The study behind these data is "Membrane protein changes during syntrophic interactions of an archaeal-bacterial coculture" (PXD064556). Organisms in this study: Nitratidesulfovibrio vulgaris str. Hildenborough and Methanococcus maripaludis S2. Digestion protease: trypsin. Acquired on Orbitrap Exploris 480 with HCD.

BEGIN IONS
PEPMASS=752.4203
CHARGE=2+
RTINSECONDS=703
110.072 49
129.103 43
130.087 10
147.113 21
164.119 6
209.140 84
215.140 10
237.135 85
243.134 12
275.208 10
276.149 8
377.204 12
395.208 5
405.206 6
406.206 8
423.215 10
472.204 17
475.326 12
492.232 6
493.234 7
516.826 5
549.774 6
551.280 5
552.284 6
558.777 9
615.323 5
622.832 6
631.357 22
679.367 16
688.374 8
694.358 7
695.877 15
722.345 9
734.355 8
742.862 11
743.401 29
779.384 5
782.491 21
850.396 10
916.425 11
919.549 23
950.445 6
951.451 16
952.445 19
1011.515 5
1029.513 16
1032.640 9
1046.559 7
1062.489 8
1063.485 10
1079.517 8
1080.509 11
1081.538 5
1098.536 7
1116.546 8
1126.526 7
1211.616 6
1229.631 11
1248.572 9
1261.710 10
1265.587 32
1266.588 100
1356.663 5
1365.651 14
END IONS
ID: IENDLHGHISLKK
Match confidence: very high
Modified residues: none | Molecular formula: C66H110N20O20 | Share of listed intensity explained: 41% | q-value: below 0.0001 | Protein: Conserved hypothetical Archael protein (MMP1161, Q6LY32) | Location: 93-105 | Species: Methanococcus maripaludis | Neutral mass: 1502.826 Da | Stretches of unproven order: N3-D4, G7-H8
Marked peaks: 110.07 (H immonium), 129.10 (y1-H2O), 130.09 (y1-NH3), 147.11 (y1), 215.14 (a2), 243.13 (b2), 275.21 (y2), 472.20 (b4), 475.33 (y4), 516.83 (y9(2+)), 549.77 (b10-H2O(2+)), 558.78 (b10(2+)), 615.32 (b11(2+)), 631.36 (y11(2+)), 679.37 (b12(2+)), 694.36 (a6), 695.88 (y12(2+)), 722.35 (b6), 782.49 (y7), 916.43 (b8), 919.55 (y8), 1029.51 (b9), 1032.64 (y9), 1098.54 (b10-H2O), 1116.55 (b10), 1211.62 (b11-H2O), 1229.63 (b11), 1261.71 (y11)
Another precursor seems to contribute: HVWQTGSNVDTEK [z=2] - 237.14 (b2), 377.20 (y3), 423.22 (b3), 492.23 (y4), 950.45 (y9)